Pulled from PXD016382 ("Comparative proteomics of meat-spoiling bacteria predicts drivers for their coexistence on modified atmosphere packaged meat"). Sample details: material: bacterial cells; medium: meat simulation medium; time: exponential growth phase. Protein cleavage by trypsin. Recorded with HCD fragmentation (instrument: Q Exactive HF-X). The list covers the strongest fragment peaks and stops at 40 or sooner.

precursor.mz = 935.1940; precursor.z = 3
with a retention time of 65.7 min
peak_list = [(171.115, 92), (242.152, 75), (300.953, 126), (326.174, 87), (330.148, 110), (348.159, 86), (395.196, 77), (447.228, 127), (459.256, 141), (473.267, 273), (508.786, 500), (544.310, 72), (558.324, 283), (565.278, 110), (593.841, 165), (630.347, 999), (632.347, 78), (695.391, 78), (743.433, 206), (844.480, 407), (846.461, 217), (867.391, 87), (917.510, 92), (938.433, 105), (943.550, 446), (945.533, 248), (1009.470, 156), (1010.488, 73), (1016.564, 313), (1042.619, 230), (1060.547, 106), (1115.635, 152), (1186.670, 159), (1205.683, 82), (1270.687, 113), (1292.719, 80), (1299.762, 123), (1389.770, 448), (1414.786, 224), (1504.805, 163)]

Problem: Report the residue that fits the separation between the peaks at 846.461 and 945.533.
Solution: The gap amounts to 99.072; the matching residue is valine (V) at residue mass 99.068.

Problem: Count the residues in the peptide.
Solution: Length: 27 residues.

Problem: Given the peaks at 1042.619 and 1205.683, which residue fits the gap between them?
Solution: They sit 163.064 apart, and that matches tyrosine (Y) (residue mass 163.063).

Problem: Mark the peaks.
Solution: 630.35 y5+ | 743.43 y6+ +I | 844.48 y7+ +T | 943.55 y8+ +V | 1042.62 y9+ +V | 1205.68 y10+ +Y | 1292.72 y11+ +S | 1389.77 y12+ +P | 695.39 y12++ | 1504.81 y13+ +D | 565.28 b6+ | 846.46 b9+ +PLA | 945.53 b10+ +V | 473.27 b10++ | 1016.56 b11+ +A | 508.79 b11++ | 1115.64 b12+ +V | 558.32 b12++ | 1186.67 b13+ +A | 593.84 b13++ | 1299.76 b14+ +I | 1414.79 b15+ +D | 171.12 int AV | 242.15 int AVA | 326.17 int DPL | 330.15 int PSY-H2O | 348.16 int PSY | 447.23 int PSYV

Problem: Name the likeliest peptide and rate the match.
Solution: GAALHDPLAVAVAIDPSYVVTIPLNMR
Confidence: very strong, 99%

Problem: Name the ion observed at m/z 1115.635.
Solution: At m/z 1115.635 the ion is b12+, which denotes the first 12 residues (GAALHDPLAVAV), charge 1+.